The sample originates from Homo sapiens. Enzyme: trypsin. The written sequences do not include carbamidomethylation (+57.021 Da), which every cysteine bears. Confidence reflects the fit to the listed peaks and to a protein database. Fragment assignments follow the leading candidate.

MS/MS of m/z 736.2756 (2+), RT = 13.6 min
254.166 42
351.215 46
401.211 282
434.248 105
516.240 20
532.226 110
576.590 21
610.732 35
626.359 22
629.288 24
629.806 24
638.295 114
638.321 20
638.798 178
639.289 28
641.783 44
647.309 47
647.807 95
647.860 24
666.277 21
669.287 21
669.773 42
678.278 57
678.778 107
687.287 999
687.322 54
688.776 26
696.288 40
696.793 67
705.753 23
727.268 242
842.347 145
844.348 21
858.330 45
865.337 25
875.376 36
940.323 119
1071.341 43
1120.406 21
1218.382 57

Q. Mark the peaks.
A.
  401.211 y_3 +PER
  516.240 y_4 +D
  940.323 y_7 +PCS[Phospho]
  1218.382 y_9 +PT[Phospho]
  254.166 b_2 +RP
  351.215 b_3 +P
  532.226 b_4 +T[Phospho]
  629.288 b_5 +P
  1071.341 b_8 +CS[Phospho]D
  842.347 y_7-H3PO4
  1120.406 y_9-H3PO4
  434.248 b_4-H3PO4
  858.330 b_7-H3PO4
  687.287 prec-H3PO4^2+
  727.268 prec-H2O^2+

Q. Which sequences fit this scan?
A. RPPT[Phospho]PCS[Phospho]DPER
Reliability: secure, 99%
Other possibilities: -